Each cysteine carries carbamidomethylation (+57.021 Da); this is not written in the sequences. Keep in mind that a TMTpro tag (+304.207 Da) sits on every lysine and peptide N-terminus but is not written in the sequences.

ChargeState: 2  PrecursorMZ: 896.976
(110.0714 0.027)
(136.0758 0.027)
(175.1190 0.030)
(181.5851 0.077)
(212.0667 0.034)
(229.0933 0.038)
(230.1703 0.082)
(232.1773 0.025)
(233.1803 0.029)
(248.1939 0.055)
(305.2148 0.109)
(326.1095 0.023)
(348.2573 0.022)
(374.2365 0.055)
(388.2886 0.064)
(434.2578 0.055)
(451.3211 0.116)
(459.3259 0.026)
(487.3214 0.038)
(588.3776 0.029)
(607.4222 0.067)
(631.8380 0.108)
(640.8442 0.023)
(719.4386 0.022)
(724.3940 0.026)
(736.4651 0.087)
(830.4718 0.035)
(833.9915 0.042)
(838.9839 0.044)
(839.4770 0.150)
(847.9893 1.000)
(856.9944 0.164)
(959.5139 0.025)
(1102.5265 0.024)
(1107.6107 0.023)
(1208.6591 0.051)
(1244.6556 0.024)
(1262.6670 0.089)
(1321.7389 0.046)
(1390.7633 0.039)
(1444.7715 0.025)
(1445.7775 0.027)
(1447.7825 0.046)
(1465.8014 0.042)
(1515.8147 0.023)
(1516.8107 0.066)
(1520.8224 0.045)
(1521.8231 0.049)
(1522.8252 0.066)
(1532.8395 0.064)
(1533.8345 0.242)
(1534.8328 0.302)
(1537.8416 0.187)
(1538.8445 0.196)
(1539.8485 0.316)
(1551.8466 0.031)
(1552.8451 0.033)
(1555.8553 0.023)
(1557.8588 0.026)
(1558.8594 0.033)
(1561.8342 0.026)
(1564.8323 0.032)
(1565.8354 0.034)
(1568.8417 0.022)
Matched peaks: {"451.3211": "y(1)", "607.4222": "y(2)", "736.4651": "y(3)", "1107.6107": "y(6)", "1208.6591": "y(7)", "1321.7389": "y(8)", "719.4386": "y(3)-17", "487.3214": "b(2)-98", "830.4718": "b(5)-98", "959.5139": "b(6)-98", "1244.6556": "b(8)-98", "847.9893": "parent-98^2+", "305.2148": "intact tag"}
Leading candidate: S(+79.97)ITNQEERK 99%
Elemental formula: C60[13C]14H128N17[15N]4O27P; Protein: non-specific serine/threonine protein kinase (PF3D7_0424500, Q8IFM1); Position in protein: 523-531; Organism: Plasmodium falciparum; Residues the ladder does not order: N4-E6

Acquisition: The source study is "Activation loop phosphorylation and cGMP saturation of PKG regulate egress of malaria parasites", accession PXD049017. organism=Plasmodium falciparum 3D7. Experimental condition: strain: 3D7; material: schizonts; treatment: compound 2 for 2 h then washout for 15 min; extract: phosphopeptides (SMOAC TiO2 and Fe-NTA), high pH reversed-phase fraction; tmt mix: PKG-GFP control, pkg T695A and pkg T695E lines (rapamycin treated), 3 biological x 2 technical replicates; fraction: 4. Digestion protease: trypsin. These are HCD spectra acquired on Orbitrap Eclipse.